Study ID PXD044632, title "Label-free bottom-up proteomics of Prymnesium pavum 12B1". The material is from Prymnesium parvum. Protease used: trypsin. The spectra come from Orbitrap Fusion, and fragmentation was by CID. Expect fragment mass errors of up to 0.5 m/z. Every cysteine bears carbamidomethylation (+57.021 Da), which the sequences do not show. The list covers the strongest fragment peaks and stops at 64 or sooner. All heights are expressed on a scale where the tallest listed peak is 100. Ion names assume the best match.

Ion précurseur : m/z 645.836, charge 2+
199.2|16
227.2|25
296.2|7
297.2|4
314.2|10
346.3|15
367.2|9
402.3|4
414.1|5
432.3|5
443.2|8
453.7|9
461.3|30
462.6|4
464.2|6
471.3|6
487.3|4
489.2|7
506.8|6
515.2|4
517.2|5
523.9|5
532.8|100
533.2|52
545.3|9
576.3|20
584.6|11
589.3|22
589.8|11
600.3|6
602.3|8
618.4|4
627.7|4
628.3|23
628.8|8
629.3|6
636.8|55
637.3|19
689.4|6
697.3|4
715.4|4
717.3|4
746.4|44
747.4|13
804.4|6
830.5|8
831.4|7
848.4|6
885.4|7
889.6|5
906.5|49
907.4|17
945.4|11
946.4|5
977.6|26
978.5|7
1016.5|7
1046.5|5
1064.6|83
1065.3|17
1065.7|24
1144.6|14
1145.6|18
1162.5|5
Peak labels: 346.3 (y3 +AKK) | 461.3 (y4 +D) | 576.3 (y5 +D) | 689.4 (y6 +L) | 746.4 (y7 +G) | 906.5 (y8 +C) | 453.7 (y8++) | 977.6 (y9 +A) | 489.2 (y9++) | 1064.6 (y10 +S) | 532.8 (y10++) | 589.3 (y11++ +L) | 227.2 (b2 +LL) | 314.2 (b3 +S) | 545.3 (b5 +AC) | 602.3 (b6 +G) | 715.4 (b7 +L) | 830.5 (b8 +D) | 945.4 (b9 +D) | 1016.5 (b10 +A) | 1144.6 (b11 +K) | 443.2 (y4-H2O) | 1046.5 (y10-H2O) | 296.2 (b3-H2O) | 367.2 (b4-H2O) | 199.2 (a2) | 517.2 (a5) | 636.8 (precursor-H2O++) | 747.4 (y7 13C) | 907.4 (y8 13C) | 946.4 (b9 13C) | 978.5 (y9 13C)
Top candidate: LLSACGLDDAKK (99%)
Chemical formula: C54H95N15O19S
Theoretical neutral mass: 1289.6649 Da
Cleavages seen: 11 of 11
Neutral mass: 1289.657 Da